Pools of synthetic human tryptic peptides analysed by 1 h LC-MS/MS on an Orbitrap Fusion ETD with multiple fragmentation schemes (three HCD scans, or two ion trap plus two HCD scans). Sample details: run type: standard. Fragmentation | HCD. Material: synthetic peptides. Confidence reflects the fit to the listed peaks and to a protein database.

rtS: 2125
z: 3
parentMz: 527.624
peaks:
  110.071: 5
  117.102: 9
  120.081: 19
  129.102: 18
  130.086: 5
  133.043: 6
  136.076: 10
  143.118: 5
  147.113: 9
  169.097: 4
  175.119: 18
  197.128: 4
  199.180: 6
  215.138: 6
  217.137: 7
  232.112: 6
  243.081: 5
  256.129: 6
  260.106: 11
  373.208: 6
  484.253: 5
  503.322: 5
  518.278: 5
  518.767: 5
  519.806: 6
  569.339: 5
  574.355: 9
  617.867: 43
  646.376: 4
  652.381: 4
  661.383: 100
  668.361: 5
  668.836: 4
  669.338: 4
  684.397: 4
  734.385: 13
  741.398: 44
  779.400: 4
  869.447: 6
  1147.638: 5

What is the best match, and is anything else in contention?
{"VC(cam)SPVTLRIAPPDR": "99%"}

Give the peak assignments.
imm C(cam) = 133.043; internal-AP = 169.097; y1 = 175.119; internal-PV = 197.128; internal-TL = 215.138; a2 = 232.112; b2 = 260.106; y4 = 484.253; y9(2+) = 519.806; y10(2+) = 569.339; y11(2+) = 617.867; y12-H2O(2+) = 652.381; y12(2+) = 661.383; y13(2+) = 741.398

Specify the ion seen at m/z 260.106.
m/z 260.106 is identified as b2, representing the first 2 residues (VC), charge 1+.

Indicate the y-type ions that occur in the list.
y1, y4, y9, y10, y11, y12 and y13.

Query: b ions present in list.
b2.